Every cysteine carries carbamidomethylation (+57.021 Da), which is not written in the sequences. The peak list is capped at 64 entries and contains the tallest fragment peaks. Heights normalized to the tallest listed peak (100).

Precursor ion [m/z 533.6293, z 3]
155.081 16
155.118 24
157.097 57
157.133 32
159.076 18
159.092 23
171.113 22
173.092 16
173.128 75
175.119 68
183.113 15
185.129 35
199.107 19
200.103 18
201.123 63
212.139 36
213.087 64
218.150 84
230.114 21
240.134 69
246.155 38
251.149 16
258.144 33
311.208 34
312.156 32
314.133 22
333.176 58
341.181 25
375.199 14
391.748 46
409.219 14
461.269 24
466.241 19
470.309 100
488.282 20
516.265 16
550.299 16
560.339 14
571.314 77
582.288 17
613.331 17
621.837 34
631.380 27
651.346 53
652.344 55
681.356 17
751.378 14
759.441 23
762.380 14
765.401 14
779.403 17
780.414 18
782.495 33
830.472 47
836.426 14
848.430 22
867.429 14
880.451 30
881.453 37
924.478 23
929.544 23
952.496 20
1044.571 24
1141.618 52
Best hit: VGTVTPDVAQAVKN[Deamidated]AK (98%)
Molecular formula: C69H119N19O24
Precursor error: -0.9 ppm
Share of listed intensity explained: 39%
Backbone bonds with an ion: 13 of 15
Protein's organism: Cupriavidus metallidurans
Measured neutral mass: 1597.866 Da
Residues whose order the peaks leave open: V1-G2, A15-K16
Identified fragments:
218.150  y2
571.314  y11^2
240.134  b3-H2O
201.123  y2-NH3
333.176  y3
157.097  b2
1141.618  y11
830.472  y8
621.837  y12^2
258.144  b3
312.156  internal PDV
631.380  y6
1044.571  y10
461.269  y4
759.441  y7
929.544  y9
314.133  internal TPD
582.288  internal PDVAQA
613.331  y12-NH3^2
560.339  y5

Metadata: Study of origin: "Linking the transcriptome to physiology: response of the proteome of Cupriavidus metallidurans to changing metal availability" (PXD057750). Sample from Cupriavidus metallidurans CH34. Conditions of this sample: medium: Tris-buffered mineral salt medium with sodium gluconate. The sample was digested using trypsin. The fragmentation method was HCD, and the measurements were made on Orbitrap Exploris 480.